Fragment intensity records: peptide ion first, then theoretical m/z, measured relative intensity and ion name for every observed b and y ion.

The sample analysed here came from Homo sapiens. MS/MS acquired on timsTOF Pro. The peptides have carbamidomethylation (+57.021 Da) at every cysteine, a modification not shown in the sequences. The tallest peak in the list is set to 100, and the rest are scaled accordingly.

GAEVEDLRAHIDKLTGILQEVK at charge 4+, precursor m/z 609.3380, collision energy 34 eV
#1 246.18 82 <y2>
#2 375.22 71 <y3>
#3 503.28 41 <y4>
#4 564.85 100 <y10²⁺>
#5 596.31 57 <b11²⁺>
#6 774.41 32 <b14²⁺>
#7 786.47 10 <y7>
#8 887.52 61 <y8>
#9 966.53 66 <b18²⁺>
#10 1000.60 61 <y9>

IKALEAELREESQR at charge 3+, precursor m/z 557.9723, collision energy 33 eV
#1 313.22 42 <b3>
#2 519.25 25 <y4>
#3 559.28 46 <y9²⁺>
#4 623.80 53 <y10²⁺>
#5 648.29 41 <y5>
#6 680.35 66 <y11²⁺>
#7 715.87 100 <y12²⁺>
#8 779.91 39 <y13²⁺>

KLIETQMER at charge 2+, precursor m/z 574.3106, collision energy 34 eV
#1 242.19 86 <b2>
#2 435.20 12 <y3>
#3 484.31 36 <b4>
#4 563.26 74 <y4>
#5 664.31 100 <y5>
#6 793.35 40 <y6>
#7 906.43 72 <y7>
#8 1019.52 61 <y8>

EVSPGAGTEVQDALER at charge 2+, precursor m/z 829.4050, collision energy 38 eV
#1 316.15 100 <b3>
#2 417.25 8 <y3>
#3 470.22 63 <b5>
#4 488.28 63 <y4>
#5 541.26 60 <b6>
#6 598.28 53 <b7>
#7 603.31 36 <y5>
#8 731.37 28 <y6>
#9 828.37 48 <b9>
#10 830.44 63 <y7>
#11 959.48 35 <y8>
#12 1060.53 45 <y9>
#13 1117.55 39 <y10>
#14 1245.61 66 <y12>
#15 1342.66 54 <y13>
#16 1429.69 28 <y14>

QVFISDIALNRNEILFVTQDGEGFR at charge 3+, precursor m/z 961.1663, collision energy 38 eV
#1 228.13 63 <b2>
#2 375.20 62 <b3>
#3 455.21 56 <y8²⁺>
#4 488.29 53 <b4>
#5 565.27 56 <y5>
#6 575.32 100 <b5>
#7 578.28 93 <y10²⁺>
#8 629.35 64 <b11²⁺>
#9 634.82 49 <y11²⁺>
#10 680.30 47 <y6>
#11 690.35 28 <b6>
#12 691.36 79 <y12²⁺>
#13 750.89 46 <b13²⁺>
#14 803.43 49 <b7>
#15 807.44 77 <b14²⁺>
#16 808.36 35 <y7>
#17 863.98 47 <b15²⁺>
#18 890.95 80 <y15²⁺>
#19 909.41 39 <y8>
#20 947.97 44 <y16²⁺>
#21 987.55 51 <b9>
#22 1008.47 63 <y9>
#23 1037.57 37 <b18²⁺>
#24 1040.03 65 <y18²⁺>
#25 1096.58 55 <y19²⁺>
#26 1101.60 28 <b19²⁺>
#27 1154.09 49 <y20²⁺>
#28 1155.54 8 <y10>
#29 1197.61 34 <y21²⁺>
#30 1254.15 79 <y22²⁺>
#31 1327.68 59 <y23²⁺>

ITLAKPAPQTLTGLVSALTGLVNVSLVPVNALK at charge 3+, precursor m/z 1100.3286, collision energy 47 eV
#1 445.28 89 <y4>
#2 527.36 65 <b5>
#3 567.85 88 <b11²⁺>
#4 618.37 79 <b12²⁺>
#5 641.40 73 <y6>
#6 695.45 53 <b7>
#7 740.47 100 <y7>
#8 831.99 59 <b17²⁺>
#9 853.55 51 <y8>
#10 888.54 88 <b18²⁺>
#11 940.58 30 <y9>
#12 1021.60 61 <b10>
#13 1039.65 71 <y10>
#14 1083.15 63 <y22²⁺>
#15 1130.67 71 <b23²⁺>
#16 1134.69 38 <b11>
#17 1153.69 99 <y11>
#18 1235.74 77 <b12>
#19 1252.76 20 <y12>
#20 1405.84 70 <b14>
#21 1591.94 62 <b16>

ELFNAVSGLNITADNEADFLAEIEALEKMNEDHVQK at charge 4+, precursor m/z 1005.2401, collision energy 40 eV
#1 504.25 57 <b4>
#2 575.28 68 <b5>
#3 674.35 72 <b6>
#4 906.94 100 <y15²⁺>
#5 931.49 63 <b9>
#6 942.46 43 <y16²⁺>
#7 1000.45 40 <y8>
#8 1045.53 28 <b10>
#9 1072.54 70 <y18²⁺>
#10 1128.55 63 <y9>
#11 1130.05 43 <y19²⁺>
#12 1158.62 29 <b11>
#13 1165.57 65 <y20²⁺>
#14 1230.09 85 <y21²⁺>
#15 1259.66 30 <b12>
#16 1344.63 47 <y23²⁺>

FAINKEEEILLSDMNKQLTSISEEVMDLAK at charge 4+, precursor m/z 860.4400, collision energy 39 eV
#1 332.20 25 <b3>
#2 416.71 55 <b7²⁺>
#3 446.26 19 <y4>
#4 467.73 37 <y8²⁺>
#5 537.78 100 <b9²⁺>
#6 577.30 56 <y5>
#7 594.32 33 <b10²⁺>
#8 676.37 18 <y6>
#9 694.38 28 <b12²⁺>
#10 703.38 35 <b6>
#11 805.41 31 <y7>
#12 832.42 22 <b7>
#13 874.43 35 <b15²⁺>
#14 934.46 20 <y8>
#15 961.46 15 <b8>
#16 1002.51 11 <b17²⁺>
#17 1021.49 25 <y9>
#18 1026.50 36 <y18²⁺>
#19 1059.05 24 <b18²⁺>
#20 1070.02 16 <y19²⁺>
#21 1074.55 12 <b9>
#22 1126.56 37 <y20²⁺>
#23 1153.09 27 <b20²⁺>
#24 1187.63 3 <b10>
#25 1221.60 7 <y11>
#26 1300.71 19 <b11>

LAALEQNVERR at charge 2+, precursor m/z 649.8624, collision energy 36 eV
#1 331.22 100 <y2>
#2 460.26 95 <y3>
#3 498.29 82 <b5>
#4 801.43 55 <y6>
#5 930.48 31 <y7>
#6 968.50 57 <b9>
#7 1124.61 91 <b10>

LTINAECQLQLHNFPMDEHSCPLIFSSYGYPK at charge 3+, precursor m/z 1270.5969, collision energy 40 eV
#1 711.36 79 <b12²⁺>
#2 759.87 23 <y13²⁺>
#3 890.45 6 <b15²⁺>
#4 1138.01 51 <y19²⁺>
#5 1146.53 62 <b19²⁺>
#6 1271.67 100 <y11>
#7 1431.67 50 <b24²⁺>
#8 1518.73 45 <y13>